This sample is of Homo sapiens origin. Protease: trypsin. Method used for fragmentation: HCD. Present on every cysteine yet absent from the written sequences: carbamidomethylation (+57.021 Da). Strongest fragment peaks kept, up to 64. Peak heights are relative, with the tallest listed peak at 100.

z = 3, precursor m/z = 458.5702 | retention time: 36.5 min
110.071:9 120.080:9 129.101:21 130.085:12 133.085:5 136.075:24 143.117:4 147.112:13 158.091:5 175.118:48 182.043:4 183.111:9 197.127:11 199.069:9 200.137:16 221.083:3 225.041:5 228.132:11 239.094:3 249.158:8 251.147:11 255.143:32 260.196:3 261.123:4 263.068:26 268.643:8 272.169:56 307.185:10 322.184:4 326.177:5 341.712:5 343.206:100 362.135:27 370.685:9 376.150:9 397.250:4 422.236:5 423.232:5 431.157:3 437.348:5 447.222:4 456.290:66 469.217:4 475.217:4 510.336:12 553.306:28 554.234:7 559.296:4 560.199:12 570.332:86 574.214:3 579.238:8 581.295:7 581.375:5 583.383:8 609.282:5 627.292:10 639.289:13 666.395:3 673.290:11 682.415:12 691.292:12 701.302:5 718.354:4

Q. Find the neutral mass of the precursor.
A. 1372.689 Da, the result of (m/z minus 1.00728) times 3.

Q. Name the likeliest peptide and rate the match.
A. VDM(ox)LSEINIAPR 99%

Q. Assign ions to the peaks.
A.
m/z 343.206: y3
m/z 570.332: y5
m/z 456.290: y4
m/z 272.169: y2
m/z 175.118: y1
m/z 255.143: y2-NH3
m/z 553.306: y5-NH3
m/z 362.135: b3
m/z 263.068: internal-DM(ox)
m/z 200.137: internal-IN-CO
m/z 691.292: b6
m/z 228.132: internal-IN
m/z 627.292: b6-CH4SO
m/z 376.150: internal-DM(ox)L
m/z 326.177: y3-NH3
m/z 158.091: y1-NH3
m/z 475.217: b4
m/z 261.123: internal-M(ox)L
m/z 447.222: a4
m/z 666.395: y6-NH3

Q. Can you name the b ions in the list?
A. b3, b4 and b6.

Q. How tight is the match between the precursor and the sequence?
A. The mass error is -9.7 ppm, as the calculated m/z is 458.5746.

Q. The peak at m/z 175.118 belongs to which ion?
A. Identity of m/z 175.118: y1 - the last residue (R), charge 1+.